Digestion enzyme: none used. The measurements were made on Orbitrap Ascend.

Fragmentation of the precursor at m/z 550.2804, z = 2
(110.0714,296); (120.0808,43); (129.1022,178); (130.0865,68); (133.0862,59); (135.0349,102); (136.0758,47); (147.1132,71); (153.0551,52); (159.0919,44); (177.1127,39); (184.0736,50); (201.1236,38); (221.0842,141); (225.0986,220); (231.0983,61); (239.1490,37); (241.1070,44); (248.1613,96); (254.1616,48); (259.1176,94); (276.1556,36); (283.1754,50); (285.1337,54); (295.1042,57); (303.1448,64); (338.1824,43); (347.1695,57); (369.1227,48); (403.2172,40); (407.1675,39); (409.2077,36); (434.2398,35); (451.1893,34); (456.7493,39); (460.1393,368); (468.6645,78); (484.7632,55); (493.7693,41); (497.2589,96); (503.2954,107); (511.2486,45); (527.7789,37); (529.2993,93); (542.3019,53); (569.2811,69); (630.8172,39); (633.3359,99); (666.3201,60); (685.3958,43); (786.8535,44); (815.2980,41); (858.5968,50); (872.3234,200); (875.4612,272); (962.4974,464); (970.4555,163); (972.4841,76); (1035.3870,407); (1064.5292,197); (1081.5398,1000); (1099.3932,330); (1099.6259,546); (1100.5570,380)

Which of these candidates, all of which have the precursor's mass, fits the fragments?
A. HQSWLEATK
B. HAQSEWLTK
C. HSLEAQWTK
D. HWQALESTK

Candidate C. b and y ions matched: 3 for A, 3 for B, 9 for C and 3 for D.

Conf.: 99%
Matched peaks: 147.1132 = y1, 248.1613 = y2, 434.2398 = y3, 633.3359 = y5, 875.4612 = y7, 962.4974 = y8, 225.0986 = b2, 338.1824 = b3, 666.3201 = b6, 129.1022 = y1-H2O, 130.0865 = y1-NH3, 110.0714 = H immonium, 159.0919 = W immonium